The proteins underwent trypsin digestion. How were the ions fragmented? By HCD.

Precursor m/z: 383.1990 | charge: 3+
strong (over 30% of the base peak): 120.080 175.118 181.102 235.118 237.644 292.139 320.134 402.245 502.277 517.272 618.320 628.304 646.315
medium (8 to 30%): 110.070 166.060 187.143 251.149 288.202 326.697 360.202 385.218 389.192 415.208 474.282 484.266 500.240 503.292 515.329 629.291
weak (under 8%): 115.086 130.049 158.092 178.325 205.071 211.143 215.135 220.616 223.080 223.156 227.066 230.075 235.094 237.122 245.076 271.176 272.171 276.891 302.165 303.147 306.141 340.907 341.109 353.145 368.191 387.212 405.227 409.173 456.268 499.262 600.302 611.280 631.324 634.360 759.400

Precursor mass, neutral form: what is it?
The expression (m/z − 1.00728) × 3 evaluates to 1146.575 Da.

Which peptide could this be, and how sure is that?
1) PHGPLEDNLR (prob. 99%)

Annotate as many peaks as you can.
y4 517.272
b2 235.118
y3 402.245
y5 646.315
b3 292.139
y5-H2O 628.304
b5 502.277
y1 175.118
y2 288.202
immonium H 110.070
a5 474.282
b4 389.192
y4-NH3 500.240
y5-NH3 629.291
y3-NH3 385.218
b5-H2O 484.266
internal DN 230.075
internal HGPL 405.227
y1-NH3 158.092
internal ED-H2O 227.066
y2-NH3 271.176
y6 759.400
internal ED 245.076
b6 631.324
y4-H2O 499.262
internal PL 211.143

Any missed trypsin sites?
Count: 0.

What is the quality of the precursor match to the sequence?
By calculation the m/z is 383.2000, which means an error of -2.6 ppm.

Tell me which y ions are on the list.
y1, y2, y3, y4, y5 and y6.